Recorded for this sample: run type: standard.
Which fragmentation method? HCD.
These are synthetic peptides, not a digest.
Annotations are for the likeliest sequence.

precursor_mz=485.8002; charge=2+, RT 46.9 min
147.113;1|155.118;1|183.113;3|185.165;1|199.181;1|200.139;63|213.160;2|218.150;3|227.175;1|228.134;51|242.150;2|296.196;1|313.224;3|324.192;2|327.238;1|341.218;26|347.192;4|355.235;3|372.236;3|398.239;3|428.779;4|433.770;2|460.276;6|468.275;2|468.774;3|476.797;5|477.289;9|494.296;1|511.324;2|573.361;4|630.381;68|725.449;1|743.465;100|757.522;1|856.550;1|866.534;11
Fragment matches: y1+ at 147.113, int. LL-CO at 199.181, a2+ at 200.139, y2+ at 218.150, int. LL at 227.175, b2+ at 228.134, a3+ at 313.224, b3-NH3+ at 324.192, b3+ at 341.218, y3+ at 347.192, y7++ at 372.236, b4+ at 398.239, y8++ at 428.779, y4+ at 460.276, p-H2O++ at 476.797, p-NH3++ at 477.289, b5-NH3+ at 494.296, b5+ at 511.324, y5+ at 573.361, y6+ at 630.381, y7-H2O+ at 725.449, y7+ at 743.465, y8+ at 856.550
Proposed peptides: {"NLLGLIEAK": "99%"}
Mods: none; Monoisotopic mass: 969.5859 Da; Explained intensity: 91%; Measured neutral mass: 969.586 Da